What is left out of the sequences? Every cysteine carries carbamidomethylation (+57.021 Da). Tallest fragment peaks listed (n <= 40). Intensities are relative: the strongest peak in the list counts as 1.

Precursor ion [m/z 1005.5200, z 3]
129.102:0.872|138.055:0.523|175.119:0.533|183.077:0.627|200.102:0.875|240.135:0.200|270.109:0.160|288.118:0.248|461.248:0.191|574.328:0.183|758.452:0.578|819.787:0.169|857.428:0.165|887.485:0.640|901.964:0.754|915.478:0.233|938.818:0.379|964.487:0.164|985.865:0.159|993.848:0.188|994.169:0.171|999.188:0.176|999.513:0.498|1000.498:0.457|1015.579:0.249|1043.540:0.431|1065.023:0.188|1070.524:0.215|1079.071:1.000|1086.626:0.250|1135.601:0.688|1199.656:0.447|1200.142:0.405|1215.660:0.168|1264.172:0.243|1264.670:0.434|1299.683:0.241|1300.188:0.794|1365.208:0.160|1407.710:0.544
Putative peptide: AQSEAEKLAKERQEAEEAKEALLQASR via the M+1 peak
Chance of being right: 90%
Alternative assignments: n/a
Modified residues: none
Molecular formula: C125H213N39O47
Share of listed intensity explained: 70%
Protein's organism: Homo sapiens
Neutral mass: 3013.538 Da (M+1 peak)
Fragment assignments:
| m/z | ion |
|---|---|
| 1079.071 | y19++ |
| 200.102 | b2+ |
| 1300.188 | y23++ isotope |
| 1135.601 | y20++ |
| 887.485 | y8+ |
| 183.077 | b2-NH3+ |
| 758.452 | y7+ |
| 1407.710 | y25++ |
| 175.119 | y1+ |
| 999.513 | precursor-NH3+++ |
| 1199.656 | y21++ |
| 1264.670 | y22++ isotope |
| 1043.540 | y18++ |
| 938.818 | y25+++ |
| 1086.626 | y10+ |
| 1015.579 | y9+ |
| 288.118 | internal SEA |
| 1264.172 | y22++ |
| 1299.683 | y23++ |
| 461.248 | y4+ |
| 574.328 | y5+ |
| 999.188 | precursor-H2O+++ |
| 1215.660 | y11+ |
| 857.428 | b8+ |
| 964.487 | b17++ |
| 270.109 | b3-NH3+ |

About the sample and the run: Species of origin: Homo sapiens. Experimental condition: material: peripheral blood mononuclear cells; treatment: inflammatory stimulation; extract: cytoplasmic protein fraction; method: Q Exactive, shotgun LC-MS/MS. The protease here was trypsin. Fragmentation was done with HCD.